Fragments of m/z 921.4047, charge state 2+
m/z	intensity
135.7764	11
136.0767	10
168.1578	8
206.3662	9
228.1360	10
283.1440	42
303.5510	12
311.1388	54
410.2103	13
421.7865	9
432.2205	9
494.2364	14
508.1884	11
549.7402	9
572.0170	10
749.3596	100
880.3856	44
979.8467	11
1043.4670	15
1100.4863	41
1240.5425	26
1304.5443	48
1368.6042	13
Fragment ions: 749.3596: y7, 311.1388: b2, 1304.5443: y12, 283.1440: a2, 1100.4863: y10, 1240.5425: y12-CH4SO, 1043.4670: y9, 494.2364: y4, 410.2103: b3, 1368.6042: y13-CH4SO, 228.1360: int(VQ), 136.0767: imm Y, 432.2205: int(FVQG)
Candidate: YFVQGM(ox)GYMPSASMTR
Conf.: 99%
Modified residues: oxidation on M6; Calculated mass: 1840.7946 Da; Precursor error: +0.1 ppm; Taxon: Bos taurus; Order taken from the database: Y1-F2, G5-M6, Y8-M9, P10-A12, S13-R16

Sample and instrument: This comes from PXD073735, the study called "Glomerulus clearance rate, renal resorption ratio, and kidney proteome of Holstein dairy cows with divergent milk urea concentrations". Source species: Bos taurus. The proteins underwent trypsin digestion. Measurements were performed with Q Exactive HF as the instrument.